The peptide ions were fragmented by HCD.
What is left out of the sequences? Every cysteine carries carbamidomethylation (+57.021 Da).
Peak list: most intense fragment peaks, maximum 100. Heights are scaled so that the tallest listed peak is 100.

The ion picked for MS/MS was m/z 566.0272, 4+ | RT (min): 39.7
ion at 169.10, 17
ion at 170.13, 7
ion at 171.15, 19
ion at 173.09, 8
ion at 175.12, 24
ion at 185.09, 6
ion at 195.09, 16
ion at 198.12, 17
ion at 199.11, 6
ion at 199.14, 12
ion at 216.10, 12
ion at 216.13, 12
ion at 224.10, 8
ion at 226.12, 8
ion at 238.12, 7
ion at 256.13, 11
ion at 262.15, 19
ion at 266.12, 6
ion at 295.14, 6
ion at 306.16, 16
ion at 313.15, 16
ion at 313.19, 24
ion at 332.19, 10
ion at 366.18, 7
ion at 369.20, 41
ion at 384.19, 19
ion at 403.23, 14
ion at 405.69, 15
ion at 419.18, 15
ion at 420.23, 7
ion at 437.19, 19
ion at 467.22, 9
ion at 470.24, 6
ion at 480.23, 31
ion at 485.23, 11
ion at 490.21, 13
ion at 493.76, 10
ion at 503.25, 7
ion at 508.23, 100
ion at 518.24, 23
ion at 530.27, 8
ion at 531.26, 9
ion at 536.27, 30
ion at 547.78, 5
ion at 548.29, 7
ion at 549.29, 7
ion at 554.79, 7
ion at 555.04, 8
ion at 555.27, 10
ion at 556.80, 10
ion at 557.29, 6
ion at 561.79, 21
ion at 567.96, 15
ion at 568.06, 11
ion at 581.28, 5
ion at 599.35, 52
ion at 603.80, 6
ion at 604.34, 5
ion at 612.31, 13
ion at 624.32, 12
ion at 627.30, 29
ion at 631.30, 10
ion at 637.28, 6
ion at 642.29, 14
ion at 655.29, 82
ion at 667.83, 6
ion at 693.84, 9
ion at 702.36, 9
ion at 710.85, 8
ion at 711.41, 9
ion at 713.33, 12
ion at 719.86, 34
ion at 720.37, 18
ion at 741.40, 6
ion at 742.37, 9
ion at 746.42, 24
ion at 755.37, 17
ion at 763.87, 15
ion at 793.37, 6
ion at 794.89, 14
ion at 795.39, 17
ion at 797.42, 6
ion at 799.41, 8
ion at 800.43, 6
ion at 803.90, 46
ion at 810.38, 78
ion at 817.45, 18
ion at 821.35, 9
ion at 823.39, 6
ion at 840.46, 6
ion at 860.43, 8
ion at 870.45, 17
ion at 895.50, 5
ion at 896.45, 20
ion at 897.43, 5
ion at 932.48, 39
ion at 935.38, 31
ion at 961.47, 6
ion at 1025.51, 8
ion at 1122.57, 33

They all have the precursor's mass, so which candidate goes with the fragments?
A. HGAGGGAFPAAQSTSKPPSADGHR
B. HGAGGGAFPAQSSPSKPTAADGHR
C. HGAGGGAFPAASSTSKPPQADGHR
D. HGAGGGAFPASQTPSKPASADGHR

Final answer: D, HGAGGGAFPASQTPSKPASADGHR.

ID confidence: 99%
Identified fragments:
internal PA: 169.10
y1: 175.12
internal PS: 185.09
b2: 195.09
internal SK-H2O: 198.12
internal TP: 199.11
internal SQ: 216.10
internal SK: 216.13
internal PAS-H2O: 238.12
internal PAS: 256.13
b3: 266.12
internal PSK: 313.19
y3: 369.20
internal PASQ: 384.19
y8(2+): 405.69
b6-H2O: 419.18
b6: 437.19
y14(3+): 480.23
internal PASQT: 485.23
b7-H2O: 490.21
b7: 508.23
y16(3+): 536.27
y11(2+): 561.79
y12-NH3(2+): 603.80
y12(2+): 612.31
a8: 627.30
b8-H2O: 637.28
y6: 642.29
b8: 655.29
y13-NH3(2+): 667.83
y14-H2O(2+): 710.85
y7: 713.33
y14(2+): 719.86
y15(2+): 755.37
y8-NH3: 793.37
y16-H2O(2+): 794.89
y16-NH3(2+): 795.39
y16(2+): 803.90
y8: 810.38
b10: 823.39
y20-NH3(2+): 961.47
y10: 1025.51
y11: 1122.57